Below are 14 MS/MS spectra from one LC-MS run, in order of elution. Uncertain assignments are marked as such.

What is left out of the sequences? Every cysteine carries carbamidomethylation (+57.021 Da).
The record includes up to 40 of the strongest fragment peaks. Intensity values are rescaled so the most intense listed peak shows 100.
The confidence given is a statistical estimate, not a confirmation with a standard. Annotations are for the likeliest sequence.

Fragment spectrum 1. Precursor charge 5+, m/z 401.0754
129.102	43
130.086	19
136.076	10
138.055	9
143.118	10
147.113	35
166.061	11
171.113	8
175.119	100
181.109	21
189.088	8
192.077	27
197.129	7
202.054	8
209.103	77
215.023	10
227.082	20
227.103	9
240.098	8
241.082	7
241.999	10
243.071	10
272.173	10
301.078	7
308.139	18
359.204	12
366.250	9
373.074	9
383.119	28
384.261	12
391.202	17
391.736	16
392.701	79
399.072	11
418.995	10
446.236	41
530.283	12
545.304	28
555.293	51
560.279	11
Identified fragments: no assignments
Top hit: none found

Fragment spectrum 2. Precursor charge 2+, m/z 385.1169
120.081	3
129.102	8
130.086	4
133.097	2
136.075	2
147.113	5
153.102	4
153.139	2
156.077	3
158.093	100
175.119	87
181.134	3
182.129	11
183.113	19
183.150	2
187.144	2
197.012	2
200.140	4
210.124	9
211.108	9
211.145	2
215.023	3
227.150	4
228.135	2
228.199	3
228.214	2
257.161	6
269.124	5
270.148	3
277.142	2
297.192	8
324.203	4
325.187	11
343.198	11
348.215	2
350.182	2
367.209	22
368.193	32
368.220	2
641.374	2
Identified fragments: no assignments
Top hit: no peptide assigned

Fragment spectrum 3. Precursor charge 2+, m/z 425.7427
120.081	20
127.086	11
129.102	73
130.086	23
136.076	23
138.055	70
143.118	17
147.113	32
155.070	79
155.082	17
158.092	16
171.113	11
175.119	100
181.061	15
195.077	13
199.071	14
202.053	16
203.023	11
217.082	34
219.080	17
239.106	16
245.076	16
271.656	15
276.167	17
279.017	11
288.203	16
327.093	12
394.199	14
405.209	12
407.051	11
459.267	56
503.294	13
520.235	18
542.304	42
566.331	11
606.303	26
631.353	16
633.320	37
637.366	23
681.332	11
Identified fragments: no assignments
Top hit: not identified

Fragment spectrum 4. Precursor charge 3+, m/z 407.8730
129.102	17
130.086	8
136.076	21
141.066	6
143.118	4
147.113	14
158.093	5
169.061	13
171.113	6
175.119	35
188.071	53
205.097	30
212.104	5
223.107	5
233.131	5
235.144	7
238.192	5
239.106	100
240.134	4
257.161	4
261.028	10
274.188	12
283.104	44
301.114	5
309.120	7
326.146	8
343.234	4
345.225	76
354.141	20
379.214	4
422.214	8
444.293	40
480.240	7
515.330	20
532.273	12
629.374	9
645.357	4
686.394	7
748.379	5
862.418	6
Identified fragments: 136.076 imm Y; 158.093 y1-NH3+; 175.119 y1+; 235.144 a2+; 480.240 y8++; 748.379 y6+; 862.418 y7+
Top hit: VYPNSTCKPR (likely)

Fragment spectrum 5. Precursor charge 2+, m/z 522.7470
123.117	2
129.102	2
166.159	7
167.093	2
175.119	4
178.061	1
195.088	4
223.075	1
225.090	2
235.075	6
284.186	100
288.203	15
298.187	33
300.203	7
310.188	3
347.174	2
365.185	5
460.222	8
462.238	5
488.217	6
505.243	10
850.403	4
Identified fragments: 167.093 a2+; 175.119 y1+; 195.088 b2+; 460.222 y4-NH3+; 850.403 y7+
Top hit: GHPEFSTNR (long shot)

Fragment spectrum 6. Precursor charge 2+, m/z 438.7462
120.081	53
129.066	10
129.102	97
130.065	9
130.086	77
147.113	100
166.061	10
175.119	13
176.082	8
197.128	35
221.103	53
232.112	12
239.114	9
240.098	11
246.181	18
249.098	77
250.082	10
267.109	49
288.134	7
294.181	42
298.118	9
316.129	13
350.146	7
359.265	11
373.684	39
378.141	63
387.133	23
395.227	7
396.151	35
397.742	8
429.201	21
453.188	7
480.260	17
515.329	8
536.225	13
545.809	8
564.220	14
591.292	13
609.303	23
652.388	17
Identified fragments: no assignments
Top hit: unassigned

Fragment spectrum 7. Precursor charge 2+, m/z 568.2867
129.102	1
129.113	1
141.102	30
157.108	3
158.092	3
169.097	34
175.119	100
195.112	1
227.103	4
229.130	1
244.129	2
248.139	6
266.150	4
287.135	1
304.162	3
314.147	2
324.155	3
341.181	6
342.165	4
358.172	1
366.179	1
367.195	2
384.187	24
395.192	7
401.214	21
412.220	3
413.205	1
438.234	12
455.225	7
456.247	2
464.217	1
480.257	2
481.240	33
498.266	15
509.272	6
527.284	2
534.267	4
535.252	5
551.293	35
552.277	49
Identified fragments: no assignments
Top hit: unassigned

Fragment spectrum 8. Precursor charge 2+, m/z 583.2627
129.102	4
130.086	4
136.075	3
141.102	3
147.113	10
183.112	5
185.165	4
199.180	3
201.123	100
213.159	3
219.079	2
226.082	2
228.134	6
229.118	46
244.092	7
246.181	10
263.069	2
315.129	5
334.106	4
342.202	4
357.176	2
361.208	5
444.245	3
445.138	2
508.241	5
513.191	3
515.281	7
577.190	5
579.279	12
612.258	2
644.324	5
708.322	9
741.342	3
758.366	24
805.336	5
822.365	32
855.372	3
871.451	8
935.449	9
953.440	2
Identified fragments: no assignments
Top hit: unidentified
Several fragments fit a peptide of similar m/z: DLINEAM[Oxidation]DVK (2+), giving 147.113 y1+; 229.118 b2+; 246.181 y2+; 342.202 b3+; 361.208 y3+; 508.241 y4+; 579.279 y5+; 708.322 y6+; 822.365 y7+; 935.449 y8+

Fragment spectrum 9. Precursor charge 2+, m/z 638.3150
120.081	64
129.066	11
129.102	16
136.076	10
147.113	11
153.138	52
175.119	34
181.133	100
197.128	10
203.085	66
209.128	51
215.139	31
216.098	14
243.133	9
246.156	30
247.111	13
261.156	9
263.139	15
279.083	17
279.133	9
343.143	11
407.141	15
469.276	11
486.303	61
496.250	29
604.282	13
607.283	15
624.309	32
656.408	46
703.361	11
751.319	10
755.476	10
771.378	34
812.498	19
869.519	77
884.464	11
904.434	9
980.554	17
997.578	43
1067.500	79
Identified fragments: no assignments
Top hit: not identified
Several fragments fit a peptide of similar m/z: M[Oxidation]MQGGVGIPTIR (2+), giving 175.119 y1+; 279.083 b2+; 407.141 b3+; 486.303 y4+; 656.408 y6+; 755.476 y7+; 812.498 y8+; 869.519 y9+; 997.578 y10+

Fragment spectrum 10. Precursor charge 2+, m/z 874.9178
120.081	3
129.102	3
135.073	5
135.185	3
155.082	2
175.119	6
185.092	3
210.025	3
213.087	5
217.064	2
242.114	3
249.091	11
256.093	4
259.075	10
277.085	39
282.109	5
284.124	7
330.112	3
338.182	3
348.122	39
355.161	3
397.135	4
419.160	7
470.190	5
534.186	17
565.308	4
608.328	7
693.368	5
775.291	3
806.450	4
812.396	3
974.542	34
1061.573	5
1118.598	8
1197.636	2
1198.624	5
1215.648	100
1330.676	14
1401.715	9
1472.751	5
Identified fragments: no assignments
Top hit: no reliable match

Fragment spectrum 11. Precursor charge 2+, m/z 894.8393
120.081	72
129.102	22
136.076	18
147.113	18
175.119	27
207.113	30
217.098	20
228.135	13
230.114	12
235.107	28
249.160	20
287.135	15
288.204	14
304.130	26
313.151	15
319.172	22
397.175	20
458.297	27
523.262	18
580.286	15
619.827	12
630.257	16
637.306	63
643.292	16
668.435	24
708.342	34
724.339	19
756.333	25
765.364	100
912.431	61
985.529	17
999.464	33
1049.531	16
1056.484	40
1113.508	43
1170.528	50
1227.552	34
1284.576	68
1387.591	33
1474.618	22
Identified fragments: no assignments
Top hit: not identified

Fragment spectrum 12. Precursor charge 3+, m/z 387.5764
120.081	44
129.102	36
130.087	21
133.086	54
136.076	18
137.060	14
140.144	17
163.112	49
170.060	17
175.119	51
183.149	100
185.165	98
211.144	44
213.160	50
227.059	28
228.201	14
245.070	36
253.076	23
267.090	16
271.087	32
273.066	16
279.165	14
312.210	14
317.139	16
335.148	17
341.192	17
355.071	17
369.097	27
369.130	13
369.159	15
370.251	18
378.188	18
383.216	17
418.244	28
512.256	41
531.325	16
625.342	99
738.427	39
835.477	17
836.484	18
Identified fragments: 175.119 y1+; 185.165 a2+; 213.160 b2+; 279.165 y7+++; 383.216 y3+; 418.244 y7++; 512.256 y4+; 625.342 y5+; 738.427 y6+; 835.477 y7+; 836.484 y7+ M+1
Top hit: LVIPILEAHR (near certain)
PTMs: none; Theoretical neutral mass: 1159.7077 Da; Mass error: -0.3 ppm; Residues the ladder does not order: L1-V2, A8-H9

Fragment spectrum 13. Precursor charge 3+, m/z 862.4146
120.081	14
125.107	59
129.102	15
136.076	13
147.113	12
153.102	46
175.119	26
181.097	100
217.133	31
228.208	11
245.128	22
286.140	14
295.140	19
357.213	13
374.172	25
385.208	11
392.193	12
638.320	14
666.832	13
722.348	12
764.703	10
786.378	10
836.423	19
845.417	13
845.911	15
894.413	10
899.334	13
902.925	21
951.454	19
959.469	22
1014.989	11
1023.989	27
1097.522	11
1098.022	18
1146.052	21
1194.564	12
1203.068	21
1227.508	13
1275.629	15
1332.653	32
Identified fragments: no assignments
Top hit: not identified

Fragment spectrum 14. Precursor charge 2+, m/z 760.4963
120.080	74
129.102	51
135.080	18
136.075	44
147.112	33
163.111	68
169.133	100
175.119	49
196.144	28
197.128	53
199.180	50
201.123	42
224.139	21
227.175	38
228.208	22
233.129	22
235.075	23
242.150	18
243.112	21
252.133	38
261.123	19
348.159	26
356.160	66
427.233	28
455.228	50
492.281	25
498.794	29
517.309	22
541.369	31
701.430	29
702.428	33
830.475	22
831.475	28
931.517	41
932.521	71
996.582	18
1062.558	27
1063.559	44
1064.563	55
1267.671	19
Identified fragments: 129.102 y1-H2O+; 147.112 y1+; 199.180 a2+; 227.175 b2+; 541.369 y5+
Top hit: LLLGIDILQPAIIK (toss-up)

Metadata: Source species: Homo sapiens. Proteins were subjected to digestion with trypsin. These are HCD spectra acquired on Q Exactive HF.